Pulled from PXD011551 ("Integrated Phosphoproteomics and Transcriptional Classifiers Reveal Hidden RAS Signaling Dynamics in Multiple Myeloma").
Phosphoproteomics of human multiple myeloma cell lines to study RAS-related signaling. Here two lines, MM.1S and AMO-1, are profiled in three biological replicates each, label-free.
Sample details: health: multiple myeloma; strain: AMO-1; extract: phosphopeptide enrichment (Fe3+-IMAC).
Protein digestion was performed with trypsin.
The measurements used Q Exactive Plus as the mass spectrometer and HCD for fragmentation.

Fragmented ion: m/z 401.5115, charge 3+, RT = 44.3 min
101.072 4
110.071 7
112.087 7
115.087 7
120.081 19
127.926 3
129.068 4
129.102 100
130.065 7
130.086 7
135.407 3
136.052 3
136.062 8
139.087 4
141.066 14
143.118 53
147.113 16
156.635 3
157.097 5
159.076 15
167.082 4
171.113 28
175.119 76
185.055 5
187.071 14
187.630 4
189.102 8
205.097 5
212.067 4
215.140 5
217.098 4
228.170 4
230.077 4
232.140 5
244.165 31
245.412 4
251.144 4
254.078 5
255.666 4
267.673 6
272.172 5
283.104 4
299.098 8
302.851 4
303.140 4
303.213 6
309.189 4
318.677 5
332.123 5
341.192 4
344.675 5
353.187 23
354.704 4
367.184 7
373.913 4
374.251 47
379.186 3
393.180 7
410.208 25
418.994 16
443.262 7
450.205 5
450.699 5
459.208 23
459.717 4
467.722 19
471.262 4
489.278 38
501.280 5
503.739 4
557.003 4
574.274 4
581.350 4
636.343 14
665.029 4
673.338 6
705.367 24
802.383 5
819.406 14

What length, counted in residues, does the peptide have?
Length: 10 residues.

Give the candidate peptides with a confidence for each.
1) VADNS[+79.9663]FDAKR - 0.99

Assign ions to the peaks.
175.119: y1
303.213: y2
374.251: y3
187.630: y3++
489.278: y4
636.343: y5
318.677: y5++
171.113: b2
471.262: y4-H2O
705.367: y6-H3PO4
353.187: y6-H3PO4++
819.406: y7-H3PO4
410.208: y7-H3PO4++
467.722: y8-H3PO4++
143.118: a2
159.076: internal-AD-CO
187.071: internal-AD
230.077: internal-DN
112.087: imm R-NH3
120.081: imm F